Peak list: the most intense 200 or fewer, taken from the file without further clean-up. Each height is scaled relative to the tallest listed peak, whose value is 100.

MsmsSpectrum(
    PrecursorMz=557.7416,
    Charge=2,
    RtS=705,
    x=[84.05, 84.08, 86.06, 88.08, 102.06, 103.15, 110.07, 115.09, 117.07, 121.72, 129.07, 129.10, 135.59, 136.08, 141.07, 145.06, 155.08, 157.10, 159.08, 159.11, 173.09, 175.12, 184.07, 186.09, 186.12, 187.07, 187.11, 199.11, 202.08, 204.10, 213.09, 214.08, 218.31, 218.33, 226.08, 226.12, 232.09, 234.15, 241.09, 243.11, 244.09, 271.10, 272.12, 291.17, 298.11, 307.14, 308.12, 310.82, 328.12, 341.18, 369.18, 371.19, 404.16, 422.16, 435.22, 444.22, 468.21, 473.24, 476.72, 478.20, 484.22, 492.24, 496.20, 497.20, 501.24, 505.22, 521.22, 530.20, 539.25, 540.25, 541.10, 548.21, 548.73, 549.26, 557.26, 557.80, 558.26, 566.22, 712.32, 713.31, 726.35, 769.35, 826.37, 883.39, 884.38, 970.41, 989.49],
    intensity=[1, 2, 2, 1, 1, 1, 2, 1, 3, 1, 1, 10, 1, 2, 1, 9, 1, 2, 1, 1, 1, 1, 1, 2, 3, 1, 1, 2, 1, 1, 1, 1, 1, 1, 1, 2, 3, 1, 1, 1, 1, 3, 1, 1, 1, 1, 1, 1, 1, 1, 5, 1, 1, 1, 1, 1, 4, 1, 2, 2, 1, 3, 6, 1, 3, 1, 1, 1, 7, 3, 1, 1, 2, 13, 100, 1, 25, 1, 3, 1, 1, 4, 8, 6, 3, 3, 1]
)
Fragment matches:
* 234.15 = y2
* 291.17 = y3
* 435.22 = y5
* 492.24 = y6
* 549.26 = y7
* 712.32 = y8
* 769.35 = y9
* 826.37 = y10
* 883.39 = y11
* 970.41 = y12
* 145.06 = b2
* 232.09 = b3
* 566.22 = b7
* 505.22 = b13++
* 476.72 = y12-H2O++
* 214.08 = b3-H2O
* 271.10 = b4-H2O
* 328.12 = b5-H2O
* 548.21 = b7-H2O
* 117.07 = a2
* 204.10 = a3
* 548.73 = p-H2O++
* 184.07 = internal GSG-H2O
* 186.12 = internal GK
* 202.08 = internal GSG
* 84.08 = K-NH3 immonium
* 136.08 = Y immonium
First choice: SGSGGGYGGGSGKS (near certain, 99%)
PTMs: none; Molecular formula: C43H67N15O20; Monoisotopic mass: 1113.4687 Da; Precursor mass error: -0.0 ppm; Bonds covered: 11 of 13; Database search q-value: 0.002; Measured neutral mass: 1113.469 Da; Order not shown by the fragments: S1-G2, G10-S11

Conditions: The material is from Homo sapiens. The sample: extract: MHC class I immunoprecipitated peptides. The workflow contained no protease digestion step. Spectrometer: orbitrap.